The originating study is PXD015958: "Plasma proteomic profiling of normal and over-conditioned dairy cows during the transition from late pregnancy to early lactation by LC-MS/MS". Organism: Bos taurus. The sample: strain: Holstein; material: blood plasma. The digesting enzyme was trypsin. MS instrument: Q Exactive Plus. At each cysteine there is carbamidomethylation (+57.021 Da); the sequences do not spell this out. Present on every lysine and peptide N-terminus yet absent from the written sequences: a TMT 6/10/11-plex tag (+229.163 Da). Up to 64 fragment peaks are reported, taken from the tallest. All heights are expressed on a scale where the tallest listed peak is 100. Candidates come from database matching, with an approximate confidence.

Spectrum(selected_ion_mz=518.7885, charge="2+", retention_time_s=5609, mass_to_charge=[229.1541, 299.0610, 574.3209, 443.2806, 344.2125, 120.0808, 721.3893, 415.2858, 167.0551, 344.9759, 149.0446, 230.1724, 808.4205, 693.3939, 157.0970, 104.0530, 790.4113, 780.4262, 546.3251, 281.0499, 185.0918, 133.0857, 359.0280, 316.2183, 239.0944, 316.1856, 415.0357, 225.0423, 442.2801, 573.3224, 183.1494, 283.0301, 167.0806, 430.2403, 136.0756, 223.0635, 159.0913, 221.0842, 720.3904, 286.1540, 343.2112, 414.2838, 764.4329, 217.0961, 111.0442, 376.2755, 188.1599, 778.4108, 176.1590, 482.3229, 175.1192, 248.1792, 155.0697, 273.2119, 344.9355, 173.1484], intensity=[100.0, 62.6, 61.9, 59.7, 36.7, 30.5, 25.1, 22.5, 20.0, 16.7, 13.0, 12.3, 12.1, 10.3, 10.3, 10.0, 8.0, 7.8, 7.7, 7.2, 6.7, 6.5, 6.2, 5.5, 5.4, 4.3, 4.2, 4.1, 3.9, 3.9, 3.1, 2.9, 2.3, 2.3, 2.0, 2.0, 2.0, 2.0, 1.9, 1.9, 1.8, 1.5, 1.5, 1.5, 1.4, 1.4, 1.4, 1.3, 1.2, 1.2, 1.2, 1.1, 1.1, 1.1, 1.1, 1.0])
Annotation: 229.15 y2; 316.19 y3; 344.21 b1; 443.28 b2; 574.32 b3; 721.39 b4; 808.42 b5; 790.41 b5-18; 316.22 a1; 415.29 a2; 546.33 a3; 693.39 a4; 780.43 a5; 157.10 internal-SP-28; 167.08 internal-SP-18; 185.09 internal-SP; 104.05 imm(M); 120.08 imm(F)
Likeliest peptide: NVMFSPL
Est. probability: 0.90
Modified residues: only the fixed ones
Elemental formula: C45[13C]4H78N9[15N]O12S
Calculated mass: 1035.5626 Da
Bond coverage: 5 of 6
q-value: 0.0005
Measured neutral mass: 1035.562 Da